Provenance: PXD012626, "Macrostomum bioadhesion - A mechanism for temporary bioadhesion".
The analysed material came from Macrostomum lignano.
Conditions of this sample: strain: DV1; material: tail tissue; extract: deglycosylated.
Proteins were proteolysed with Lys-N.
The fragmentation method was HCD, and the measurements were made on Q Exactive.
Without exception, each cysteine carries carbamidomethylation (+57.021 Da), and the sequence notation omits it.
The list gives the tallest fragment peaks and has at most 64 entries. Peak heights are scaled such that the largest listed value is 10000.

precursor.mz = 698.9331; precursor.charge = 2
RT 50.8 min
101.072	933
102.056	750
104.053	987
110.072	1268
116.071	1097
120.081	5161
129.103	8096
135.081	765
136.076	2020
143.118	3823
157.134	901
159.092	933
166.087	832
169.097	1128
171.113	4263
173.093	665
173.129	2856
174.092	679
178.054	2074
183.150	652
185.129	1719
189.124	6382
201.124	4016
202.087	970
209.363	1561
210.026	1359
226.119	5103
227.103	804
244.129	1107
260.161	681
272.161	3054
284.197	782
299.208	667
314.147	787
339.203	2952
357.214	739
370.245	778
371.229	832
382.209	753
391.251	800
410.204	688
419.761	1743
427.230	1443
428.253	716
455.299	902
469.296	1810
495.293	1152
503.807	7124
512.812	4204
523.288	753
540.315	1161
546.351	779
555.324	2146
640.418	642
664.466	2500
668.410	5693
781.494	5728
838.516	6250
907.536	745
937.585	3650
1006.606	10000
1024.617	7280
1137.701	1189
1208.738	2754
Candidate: KLGANAILGVSLAVA
Estimated confidence: confident
Competing matches: none
Calculated monoisotopic mass: 1395.8449 Da
Precursor mass error: +4.8 ppm
Bonds covered: 10 of 14
Stretches of unproven order: K1-G3, N5-A6, V14-A15
Interpreted peaks: 189.124 y2, 260.161 y3, 299.208 b3, 370.245 b4, 555.324 b6, 668.410 b7, 781.494 b8, 391.251 b8++, 838.516 b9, 419.761 b9++, 937.585 b10, 469.296 b10++, 1024.617 b11, 512.812 b11++, 1137.701 b12, 1208.738 b13, 171.113 y2-H2O, 1006.606 b11-H2O, 503.807 b11-H2O++, 640.418 a7, 157.134 AI-CO internal, 173.129 SL-CO internal, 185.129 AI internal, 201.124 SL internal, 226.119 GVS-H2O internal, 244.129 GVS internal, 272.161 SLA internal, 284.197 ILG internal, 314.147 GANA internal, 357.214 LGVS internal, 371.229 VSLA internal